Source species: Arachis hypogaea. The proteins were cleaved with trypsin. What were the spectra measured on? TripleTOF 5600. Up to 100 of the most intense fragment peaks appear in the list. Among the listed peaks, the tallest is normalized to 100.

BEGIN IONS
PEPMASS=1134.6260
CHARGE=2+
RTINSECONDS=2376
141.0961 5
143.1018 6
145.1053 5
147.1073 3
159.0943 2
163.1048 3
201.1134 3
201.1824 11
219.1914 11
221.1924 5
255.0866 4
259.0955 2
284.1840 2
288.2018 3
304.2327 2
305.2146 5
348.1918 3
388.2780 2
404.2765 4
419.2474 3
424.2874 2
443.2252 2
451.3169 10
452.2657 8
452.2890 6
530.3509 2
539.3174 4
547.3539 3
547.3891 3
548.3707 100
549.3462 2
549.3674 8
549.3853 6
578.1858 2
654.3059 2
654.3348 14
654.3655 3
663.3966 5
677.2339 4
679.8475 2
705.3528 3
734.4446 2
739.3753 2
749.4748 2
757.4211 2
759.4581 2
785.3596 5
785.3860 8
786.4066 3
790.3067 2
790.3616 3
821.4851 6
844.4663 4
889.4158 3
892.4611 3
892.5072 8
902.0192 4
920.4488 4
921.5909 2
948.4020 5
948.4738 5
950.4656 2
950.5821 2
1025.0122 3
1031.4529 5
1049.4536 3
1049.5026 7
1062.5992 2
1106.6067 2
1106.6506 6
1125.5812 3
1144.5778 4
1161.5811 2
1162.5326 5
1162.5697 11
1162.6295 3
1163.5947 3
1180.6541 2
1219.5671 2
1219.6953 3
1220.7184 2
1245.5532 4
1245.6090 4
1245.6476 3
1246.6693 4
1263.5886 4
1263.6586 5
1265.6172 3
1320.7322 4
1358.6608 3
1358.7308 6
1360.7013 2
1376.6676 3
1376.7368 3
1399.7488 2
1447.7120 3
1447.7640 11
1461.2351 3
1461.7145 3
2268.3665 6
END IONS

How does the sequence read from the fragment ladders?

Precursor (2+) at m/z 1134.6260: neutral mass 2267.237 Da.

y series (read from the C-terminus; start 19.018, water plus a proton):
y1 451.3169: +432.2991 = K(+304.21)
y2 548.3707: +97.0538 = P
y3 663.3966: +115.0259 = D
y4 734.4446: +71.0480 = A
y5 821.4851: +87.0405 = S
y6 892.5072: +71.0221 = A
y8 1106.6506: +214.1434 = possibly L/I + T (order not shown)
Last y ion to whole peptide (MH+): 1161.59 = a stretch that the mass alone does not identify

b series | from N-terminus | start H+ (1.007):
b1 452.2890: +451.2817 = F with the terminal +304.21
b2 539.3174: +87.0284 = S
b3 654.3348: +115.0174 = D
b4 785.3860: +131.0512 = M
b6 1049.5026: +264.1166 = possibly T + Y (order not shown)
b7 1162.5697: +113.0671 = L/I

Result: [+304.2054]-FSDM[gap 264.1166]L[gap 214.1434]ASADPK[+304.2054], incomplete where a mass is shown. I and L are not distinguished.

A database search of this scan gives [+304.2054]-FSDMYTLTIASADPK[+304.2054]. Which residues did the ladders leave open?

- YT: calculated 264.111, observed 264.1166
- TI: calculated 214.132, observed 214.1434
Calculated mass 2267.197 Da; observed 2267.237 Da.

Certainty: 99%
Assigned peaks:
451.3169	y1
548.3707	y2
663.3966	y3
734.4446	y4
821.4851	y5
892.5072	y6
1106.6506	y8
452.2890	b1
539.3174	b2
654.3348	b3
785.3860	b4
1049.5026	b6
1162.5697	b7
1376.7368	b9
1447.7640	b10
1144.5778	b7-H2O
1245.6090	b8-H2O
1358.7308	b9-H2O
424.2874	a1
1125.5812	parent-H2O(2+)
305.2146	whole tag